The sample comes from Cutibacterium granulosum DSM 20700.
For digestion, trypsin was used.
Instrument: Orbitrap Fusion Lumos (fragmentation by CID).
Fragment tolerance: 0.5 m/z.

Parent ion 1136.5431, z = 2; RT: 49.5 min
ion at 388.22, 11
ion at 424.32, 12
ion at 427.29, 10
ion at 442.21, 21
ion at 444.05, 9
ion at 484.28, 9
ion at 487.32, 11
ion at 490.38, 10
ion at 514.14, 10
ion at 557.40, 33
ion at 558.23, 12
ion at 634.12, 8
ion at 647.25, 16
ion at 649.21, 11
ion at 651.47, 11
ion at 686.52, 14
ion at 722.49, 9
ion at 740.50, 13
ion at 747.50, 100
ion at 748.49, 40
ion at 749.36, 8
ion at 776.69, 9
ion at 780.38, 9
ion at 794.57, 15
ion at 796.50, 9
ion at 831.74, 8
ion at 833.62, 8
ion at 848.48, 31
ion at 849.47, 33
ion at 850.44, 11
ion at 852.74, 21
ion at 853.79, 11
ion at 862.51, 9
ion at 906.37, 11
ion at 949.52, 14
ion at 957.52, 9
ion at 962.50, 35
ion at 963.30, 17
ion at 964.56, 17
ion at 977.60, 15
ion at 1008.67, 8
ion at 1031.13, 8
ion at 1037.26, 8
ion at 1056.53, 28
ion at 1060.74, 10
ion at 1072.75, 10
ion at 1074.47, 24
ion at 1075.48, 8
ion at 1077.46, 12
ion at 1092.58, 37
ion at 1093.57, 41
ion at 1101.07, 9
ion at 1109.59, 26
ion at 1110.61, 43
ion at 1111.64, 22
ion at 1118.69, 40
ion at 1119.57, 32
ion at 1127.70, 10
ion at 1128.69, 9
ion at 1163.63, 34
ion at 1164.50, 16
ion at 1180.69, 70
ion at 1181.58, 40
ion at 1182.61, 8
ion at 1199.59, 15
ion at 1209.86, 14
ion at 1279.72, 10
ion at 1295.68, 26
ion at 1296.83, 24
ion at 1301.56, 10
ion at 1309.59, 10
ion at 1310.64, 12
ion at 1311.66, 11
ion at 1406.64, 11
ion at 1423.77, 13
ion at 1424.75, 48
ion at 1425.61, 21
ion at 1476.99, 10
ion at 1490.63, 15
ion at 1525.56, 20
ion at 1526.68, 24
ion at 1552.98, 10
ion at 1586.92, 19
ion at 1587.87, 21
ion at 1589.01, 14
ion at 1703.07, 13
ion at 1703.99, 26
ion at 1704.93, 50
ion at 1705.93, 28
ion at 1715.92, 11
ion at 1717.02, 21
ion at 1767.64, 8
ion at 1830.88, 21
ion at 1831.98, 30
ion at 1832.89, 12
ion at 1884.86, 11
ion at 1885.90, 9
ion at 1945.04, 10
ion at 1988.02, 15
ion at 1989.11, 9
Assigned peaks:
y4+	388.22
b4-H2O+	424.32
b4+	442.21
y5+	487.32
b5+	557.40
b5+ 13C	558.23
b6+	686.52
y7+	747.50
y7+ 13C	748.49
y8+	848.48
b7+	849.47
b7+ 13C	850.44
a8+	949.52
y9+	962.50
b8+	977.60
b9-H2O+	1074.47
b9+	1092.58
y19++	1101.07
y10+	1109.59
precursor-H2O++	1127.70
b10+	1163.63
b10+ 13C	1164.50
y11+	1180.69
y11+ 13C	1181.58
y12+	1295.68
y12+ 13C	1296.83
b11+	1310.64
b11+ 13C	1311.66
y13+	1423.77
b12+	1424.75
b12+ 13C	1425.61
y14+	1586.92
y14+ 13C	1587.87
y15+	1715.92
y16+	1830.88
b16+	1884.86
b16+ 13C	1885.90
Peptide call: AEKIDEYQN[Deamidated]AFNTPYVAAAR
Estimated probability: 65%
Runners-up: AEKIDEYQNAFN[Deamidated]TPYVAAAR, 20%
From protein: Methylmalonyl-CoA carboxyltransferase (H641_04588, U1EZ43)
Protein positions: 465-484
Protein's organism: Cutibacterium granulosum
Neutral mass: 2271.072 Da